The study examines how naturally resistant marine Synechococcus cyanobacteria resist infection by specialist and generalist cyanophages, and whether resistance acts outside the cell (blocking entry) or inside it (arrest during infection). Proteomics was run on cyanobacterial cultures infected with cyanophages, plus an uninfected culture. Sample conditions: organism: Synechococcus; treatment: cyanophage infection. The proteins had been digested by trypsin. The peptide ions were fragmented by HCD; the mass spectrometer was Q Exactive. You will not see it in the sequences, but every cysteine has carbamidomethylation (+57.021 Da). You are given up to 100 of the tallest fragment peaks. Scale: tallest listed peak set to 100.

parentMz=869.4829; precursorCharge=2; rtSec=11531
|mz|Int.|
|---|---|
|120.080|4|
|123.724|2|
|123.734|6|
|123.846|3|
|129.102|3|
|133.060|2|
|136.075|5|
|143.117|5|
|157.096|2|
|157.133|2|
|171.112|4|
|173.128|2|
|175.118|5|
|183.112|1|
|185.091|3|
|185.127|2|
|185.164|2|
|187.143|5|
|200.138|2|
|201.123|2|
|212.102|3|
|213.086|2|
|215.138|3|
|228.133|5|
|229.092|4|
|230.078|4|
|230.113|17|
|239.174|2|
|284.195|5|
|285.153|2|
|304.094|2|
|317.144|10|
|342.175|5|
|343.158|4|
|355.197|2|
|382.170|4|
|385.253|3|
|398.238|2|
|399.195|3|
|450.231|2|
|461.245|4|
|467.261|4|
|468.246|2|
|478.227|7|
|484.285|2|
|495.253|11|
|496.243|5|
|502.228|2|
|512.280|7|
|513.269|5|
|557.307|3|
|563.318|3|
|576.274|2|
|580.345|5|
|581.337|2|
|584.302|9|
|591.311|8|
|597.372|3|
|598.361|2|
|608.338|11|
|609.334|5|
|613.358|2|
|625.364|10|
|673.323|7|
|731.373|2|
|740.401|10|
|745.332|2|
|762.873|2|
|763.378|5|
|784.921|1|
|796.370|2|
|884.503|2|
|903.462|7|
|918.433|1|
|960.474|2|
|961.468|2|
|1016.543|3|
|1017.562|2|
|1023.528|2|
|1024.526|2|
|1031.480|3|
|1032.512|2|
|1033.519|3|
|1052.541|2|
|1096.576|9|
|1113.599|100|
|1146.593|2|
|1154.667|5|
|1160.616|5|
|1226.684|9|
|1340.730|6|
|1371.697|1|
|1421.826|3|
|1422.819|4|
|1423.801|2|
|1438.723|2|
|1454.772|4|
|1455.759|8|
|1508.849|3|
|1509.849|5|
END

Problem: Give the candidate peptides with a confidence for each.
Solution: GLINNLPLYRPGISPN
P(correct): 0.99

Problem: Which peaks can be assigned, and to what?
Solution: 1113.599 is y10 | 230.113 is y2 | 608.338 is b6-NH3 | 495.253 is b5-NH3 | 740.401 is y7 | 317.144 is y3 | 625.364 is b6 | 584.302 is y6 | 1096.576 is y10-NH3 | 1226.684 is y11 | 512.280 is b5 | 903.462 is y8 | 1340.730 is y12 | 342.175 is int. INN | 136.075 is Imm-Y | 1154.667 is b10 | 228.133 is int. IN | 284.195 is b3 | 143.117 is a2 | 229.092 is int. NN | 1454.772 is y13 | 171.112 is b2 | 1422.819 is b13+i | 1421.826 is b13 | 185.091 is int. SP | 597.372 is a6 | 212.102 is y2-H2O | 1016.543 is y9 | 557.307 is y10²⁺ | 1508.849 is b14 | 398.238 is b4 | 201.123 is int. IS | 213.086 is y2-NH3 | 173.128 is int. IS-CO | 133.060 is y1 | 200.138 is int. IN-CO | 355.197 is int. PGIS | 157.096 is int. SP-CO | 484.285 is a5 | 183.112 is int. IS-H2O